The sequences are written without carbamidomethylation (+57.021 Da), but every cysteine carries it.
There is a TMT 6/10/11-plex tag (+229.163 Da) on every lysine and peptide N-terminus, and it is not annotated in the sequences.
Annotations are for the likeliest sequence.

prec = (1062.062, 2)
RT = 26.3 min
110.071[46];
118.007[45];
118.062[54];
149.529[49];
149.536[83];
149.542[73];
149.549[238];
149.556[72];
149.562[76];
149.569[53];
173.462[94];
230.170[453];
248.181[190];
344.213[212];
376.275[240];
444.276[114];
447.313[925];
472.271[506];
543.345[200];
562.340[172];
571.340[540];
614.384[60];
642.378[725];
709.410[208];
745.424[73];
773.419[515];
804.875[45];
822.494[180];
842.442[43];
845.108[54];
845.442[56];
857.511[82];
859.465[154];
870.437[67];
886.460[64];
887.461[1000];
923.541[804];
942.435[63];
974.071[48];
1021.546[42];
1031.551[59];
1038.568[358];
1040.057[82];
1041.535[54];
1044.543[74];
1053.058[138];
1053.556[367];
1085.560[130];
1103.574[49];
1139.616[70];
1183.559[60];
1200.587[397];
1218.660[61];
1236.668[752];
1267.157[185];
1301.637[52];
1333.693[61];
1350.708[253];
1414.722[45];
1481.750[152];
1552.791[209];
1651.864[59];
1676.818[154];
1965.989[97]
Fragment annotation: 230.170 is tag ion; 344.213 is b1+; 376.275 is y1+; 444.276 is a2+; 447.313 is y2+; 472.271 is b2+; 543.345 is a3+; 562.340 is y3+; 571.340 is b3+; 614.384 is a4+; 642.378 is b4+; 709.410 is y4+; 745.424 is a5+; 773.419 is b5+; 822.494 is y5+; 859.465 is a6+; 870.437 is b6-NH3+; 887.461 is b6+; 923.541 is y6+; 1021.546 is y7-NH3+; 1038.568 is y7+; 1053.058 is precursor-H2O++; 1053.556 is precursor-NH3++; 1085.560 is b8+; 1139.616 is y8+; 1183.559 is b9-NH3+; 1200.587 is b9+; 1218.660 is y9-H2O+; 1236.668 is y9+; 1301.637 is b10+; 1333.693 is y10-NH3+; 1350.708 is y10+; 1414.722 is b11+; 1481.750 is y11+; 1552.791 is y12+; 1651.864 is y13+; 1676.818 is b13+
Plausible peptides:
1) NQVAMNPTN(deam)TIFDAK - 0.99
Chemical formula: C87[13C]8H153N21[15N]2O29S
Theoretical neutral mass: 2122.1134 Da
Explained intensity: 83%
Bond coverage: 14 of 14
Protein: Heat shock-related 70 kDa protein 2 (HSPA2, P54652)
Residues: 58-72
Species: Homo sapiens
Precursor neutral mass: 2122.109 Da
Order not fixed by the main ion series: none

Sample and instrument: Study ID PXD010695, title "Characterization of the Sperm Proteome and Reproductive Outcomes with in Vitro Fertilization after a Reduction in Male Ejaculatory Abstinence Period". Species: Homo sapiens. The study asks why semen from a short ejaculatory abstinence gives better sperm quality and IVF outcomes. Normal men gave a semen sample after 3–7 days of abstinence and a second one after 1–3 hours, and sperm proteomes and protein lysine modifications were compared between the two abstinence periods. Experimental condition: material: sperm from semen; clinical group: normal. Protease for the digest: trypsin. Acquired on Orbitrap Fusion with HCD.